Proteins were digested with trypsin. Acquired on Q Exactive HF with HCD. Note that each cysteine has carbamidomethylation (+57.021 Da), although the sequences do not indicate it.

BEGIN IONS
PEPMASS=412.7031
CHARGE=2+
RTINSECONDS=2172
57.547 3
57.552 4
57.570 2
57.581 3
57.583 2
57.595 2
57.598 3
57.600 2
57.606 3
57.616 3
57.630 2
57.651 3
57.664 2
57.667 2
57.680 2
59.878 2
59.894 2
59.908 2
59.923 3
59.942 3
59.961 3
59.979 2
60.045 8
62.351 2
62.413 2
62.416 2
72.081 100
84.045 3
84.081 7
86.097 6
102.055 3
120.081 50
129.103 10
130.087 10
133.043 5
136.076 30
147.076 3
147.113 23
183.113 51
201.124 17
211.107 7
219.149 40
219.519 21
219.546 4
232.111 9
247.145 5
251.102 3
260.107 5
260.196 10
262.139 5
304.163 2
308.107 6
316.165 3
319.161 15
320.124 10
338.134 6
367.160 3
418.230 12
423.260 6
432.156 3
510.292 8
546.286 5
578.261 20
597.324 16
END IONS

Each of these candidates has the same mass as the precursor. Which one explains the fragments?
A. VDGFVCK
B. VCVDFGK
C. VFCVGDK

The answer is C.

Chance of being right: 99%
Annotated peaks: 72.08: imm. V, 84.08: imm. K-NH3, 120.08: imm. F, 129.10: y1-H2O, 130.09: y1-NH3, 133.04: imm. C(cam), 147.11: y1, 219.15: a2, 232.11: internal CV-CO, 247.15: b2, 260.11: internal CV, 262.14: y2, 308.11: internal FC, 319.16: y3, 418.23: y4, 432.16: internal CVGD, 578.26: y5